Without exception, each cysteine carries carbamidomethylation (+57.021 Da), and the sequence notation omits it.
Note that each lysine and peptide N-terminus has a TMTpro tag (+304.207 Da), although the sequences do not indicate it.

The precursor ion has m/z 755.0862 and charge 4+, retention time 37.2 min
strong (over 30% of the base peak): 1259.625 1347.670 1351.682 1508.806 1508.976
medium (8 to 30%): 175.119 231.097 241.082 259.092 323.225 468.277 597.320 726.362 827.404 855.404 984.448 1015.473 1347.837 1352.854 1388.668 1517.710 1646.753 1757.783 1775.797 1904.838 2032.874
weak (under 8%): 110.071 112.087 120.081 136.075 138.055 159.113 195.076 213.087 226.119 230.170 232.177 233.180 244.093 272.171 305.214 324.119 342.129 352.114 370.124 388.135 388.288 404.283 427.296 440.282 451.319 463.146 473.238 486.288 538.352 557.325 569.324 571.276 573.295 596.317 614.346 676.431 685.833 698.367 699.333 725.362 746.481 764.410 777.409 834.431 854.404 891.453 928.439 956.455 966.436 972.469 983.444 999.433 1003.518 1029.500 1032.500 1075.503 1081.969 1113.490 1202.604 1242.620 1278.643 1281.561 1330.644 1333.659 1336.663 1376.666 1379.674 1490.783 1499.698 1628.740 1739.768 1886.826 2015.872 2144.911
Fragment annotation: 175.119 is y1 | 272.171 is y2 | 473.238 is y7²⁺ | 1032.500 is y8 | 573.295 is y9²⁺ | 1202.604 is y10 | 1259.625 is y11 | 1388.668 is y12 | 1517.710 is y13 | 1646.753 is y14 | 1775.797 is y15 | 1904.838 is y16 | 1081.969 is y18²⁺ | 468.277 is b1 | 597.320 is b2 | 726.362 is b3 | 855.404 is b4 | 984.448 is b5 | 1113.490 is b6 | 571.276 is y4-NH3 | 699.333 is y5-NH3 | 928.439 is y7-NH3 | 1015.473 is y8-NH3 | 685.833 is y12-H2O²⁺ | 1499.698 is y13-H2O | 1628.740 is y14-H2O | 1757.783 is y15-H2O | 1886.826 is y16-H2O | 2015.872 is y17-H2O | 2144.911 is y18-H2O | 966.436 is b5-H2O | 440.282 is a1 | 569.324 is a2 | 698.367 is a3 | 956.455 is a5 | 244.093 is int EGG | 370.124 is int EEE-H2O | 388.135 is int EEE | 112.087 is immonium R-NH3 | 136.075 is immonium Y | 305.214 is cleaved tag
Ranking:
1. YEEEEEEEEEEGGISTQQCRPR	99%
Modified residues: only the fixed ones
Molecular formula: C116[13C]7H190N32[15N]2O52S
Monoisotopic mass: 3016.3165 Da
Mass error: -0.3 ppm
Cleavages seen: 17 of 21
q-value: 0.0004
From protein: Prickle planar cell polarity protein 2 (Prickle2, A0ABK0LLG8)
Neutral mass: 3016.316 Da
Stretches of unproven order: T16-R20

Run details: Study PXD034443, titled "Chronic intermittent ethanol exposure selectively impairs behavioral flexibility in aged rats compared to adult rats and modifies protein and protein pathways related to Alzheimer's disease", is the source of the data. Source organism: Rattus norvegicus. The sample: material: hippocampus; time: young adult (8 weeks old at start); tmt mix: ethanol gavage and water gavage rats; fraction: 18. The digest was prepared with trypsin. MS used: Q Exactive HF.